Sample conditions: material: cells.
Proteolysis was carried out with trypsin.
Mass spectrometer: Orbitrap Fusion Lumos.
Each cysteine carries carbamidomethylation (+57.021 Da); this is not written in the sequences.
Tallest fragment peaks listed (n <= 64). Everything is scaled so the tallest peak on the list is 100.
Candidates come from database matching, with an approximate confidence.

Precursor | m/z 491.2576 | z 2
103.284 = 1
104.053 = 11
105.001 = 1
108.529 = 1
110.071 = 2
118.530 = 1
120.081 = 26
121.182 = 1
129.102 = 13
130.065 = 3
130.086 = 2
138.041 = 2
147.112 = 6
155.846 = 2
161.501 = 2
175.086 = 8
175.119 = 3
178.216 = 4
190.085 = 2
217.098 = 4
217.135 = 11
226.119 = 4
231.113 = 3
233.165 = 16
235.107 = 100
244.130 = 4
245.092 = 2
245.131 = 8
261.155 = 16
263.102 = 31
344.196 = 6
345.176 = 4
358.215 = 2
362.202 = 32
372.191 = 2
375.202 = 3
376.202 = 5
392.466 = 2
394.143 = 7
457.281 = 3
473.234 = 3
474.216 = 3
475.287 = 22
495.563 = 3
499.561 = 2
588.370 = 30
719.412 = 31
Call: DFMLITNK, probability 99%
Mods: none
Chemical formula: C44H72N10O13S
Theoretical neutral mass: 980.5001 Da
Precursor error: +0.6 ppm
Measured neutral mass: 980.501 Da
Fragment matches:
147.112 → y1
261.155 → y2
362.202 → y3
475.287 → y4
588.370 → y5
719.412 → y6
263.102 → b2
394.143 → b3
129.102 → y1-18
130.086 → y1-17
244.130 → y2-17
344.196 → y3-18
345.176 → y3-17
457.281 → y4-18
245.092 → b2-18
235.107 → a2
217.135 → internal ML-28
245.131 → internal ML
358.215 → internal MLI
104.053 → Imm-M
120.081 → Imm-F